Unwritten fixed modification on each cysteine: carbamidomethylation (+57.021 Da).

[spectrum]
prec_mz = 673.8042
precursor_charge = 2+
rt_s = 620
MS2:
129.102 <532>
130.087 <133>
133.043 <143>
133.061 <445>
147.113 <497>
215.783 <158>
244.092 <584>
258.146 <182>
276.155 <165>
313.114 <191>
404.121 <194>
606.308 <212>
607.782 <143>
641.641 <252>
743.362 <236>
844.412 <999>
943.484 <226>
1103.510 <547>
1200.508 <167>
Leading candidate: DQCVTHSGSVEK
Assignment confidence: almost certain
Modifications: only the fixed ones | Mass error: +0.5 ppm | Intensity explained: 83% | Backbone bonds with an ion: 7 of 11 | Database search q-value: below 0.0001 | Organism: Nasonia vitripennis | Precursor neutral mass: 1345.594 Da | Order not fixed by the main ion series: D1-Q2, S7-V10
Ion assignments:
y8+: 844.412
b2+: 244.092
y10+: 1103.510
y1-H2O+: 129.102
y1+: 147.113
y7+: 743.362
y9+: 943.484
y6+: 606.308
b3+: 404.121
y2-H2O+: 258.146
b11+: 1200.508
y2+: 276.155
y11-NH3++: 607.782
immonium C(cam): 133.043
y1-NH3+: 130.087

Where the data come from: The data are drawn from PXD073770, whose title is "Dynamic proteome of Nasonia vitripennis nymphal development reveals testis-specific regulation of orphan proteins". Biological source: Nasonia vitripennis. The protein sample was treated with trypsin for digestion. Spectra were acquired on Q Exactive HF.